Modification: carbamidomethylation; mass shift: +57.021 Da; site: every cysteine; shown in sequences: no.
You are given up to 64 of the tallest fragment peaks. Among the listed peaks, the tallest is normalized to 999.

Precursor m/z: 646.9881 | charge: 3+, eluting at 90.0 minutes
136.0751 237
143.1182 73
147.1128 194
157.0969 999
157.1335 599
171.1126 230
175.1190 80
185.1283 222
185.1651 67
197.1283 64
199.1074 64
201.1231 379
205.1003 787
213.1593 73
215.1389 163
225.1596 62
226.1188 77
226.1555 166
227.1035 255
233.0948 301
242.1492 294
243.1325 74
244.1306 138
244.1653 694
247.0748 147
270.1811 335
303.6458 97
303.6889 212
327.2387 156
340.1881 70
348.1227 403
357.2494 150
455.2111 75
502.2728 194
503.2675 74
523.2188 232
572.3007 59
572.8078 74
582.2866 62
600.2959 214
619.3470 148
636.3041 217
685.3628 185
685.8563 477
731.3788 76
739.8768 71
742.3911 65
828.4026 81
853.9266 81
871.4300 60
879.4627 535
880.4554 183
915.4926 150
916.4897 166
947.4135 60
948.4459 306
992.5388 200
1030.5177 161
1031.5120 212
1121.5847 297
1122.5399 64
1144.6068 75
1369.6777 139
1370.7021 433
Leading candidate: TMDIGGDKELPYFDLPK (firm)
Modifications: none | Formula: C88H135N19O28S | Error: -1.0 ppm | Explained intensity: 36% | Species: Streptococcus mutans | Precursor neutral mass: 1937.942 Da | Residues the ladder does not order: T1-M2, G5-K8, P11-Y12, F13-D14
Peak labels:
136.0751 237 Y immonium
143.1182 73 unassigned
147.1128 194 y1
157.0969 999 unassigned
157.1335 599 unassigned
171.1126 230 unassigned
175.1190 80 unassigned
185.1283 222 unassigned
185.1651 67 unassigned
197.1283 64 unassigned
199.1074 64 unassigned
201.1231 379 unassigned
205.1003 787 a2
213.1593 73 unassigned
215.1389 163 unassigned
225.1596 62 unassigned
226.1188 77 unassigned
226.1555 166 y2-H2O
227.1035 255 unassigned
233.0948 301 b2
242.1492 294 unassigned
243.1325 74 unassigned
244.1306 138 unassigned
244.1653 694 y2
247.0748 147 unassigned
270.1811 335 unassigned
303.6458 97 unassigned
303.6889 212 unassigned
327.2387 156 unassigned
340.1881 70 int. ELP
348.1227 403 b3
357.2494 150 y3
455.2111 75 unassigned
502.2728 194 unassigned
503.2675 74 unassigned
523.2188 232 int. PYFD
572.3007 59 unassigned
572.8078 74 unassigned
582.2866 62 unassigned
600.2959 214 unassigned
619.3470 148 y5
636.3041 217 int. PYFDL
685.3628 185 unassigned
685.8563 477 unassigned
731.3788 76 unassigned
739.8768 71 y13++
742.3911 65 unassigned
828.4026 81 unassigned
853.9266 81 y15++
871.4300 60 unassigned
879.4627 535 y7
880.4554 183 unassigned
915.4926 150 unassigned
916.4897 166 unassigned
947.4135 60 b9
948.4459 306 unassigned
992.5388 200 y8
1030.5177 161 unassigned
1031.5120 212 unassigned
1121.5847 297 y9
1122.5399 64 unassigned
1144.6068 75 unassigned
1369.6777 139 unassigned
1370.7021 433 unassigned

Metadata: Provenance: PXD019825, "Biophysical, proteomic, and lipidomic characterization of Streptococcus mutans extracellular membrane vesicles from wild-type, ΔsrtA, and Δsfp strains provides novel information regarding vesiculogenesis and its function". The sample derives from Streptococcus mutans serotype C. Proteins were proteolysed with trypsin. MS used: Q Exactive HF.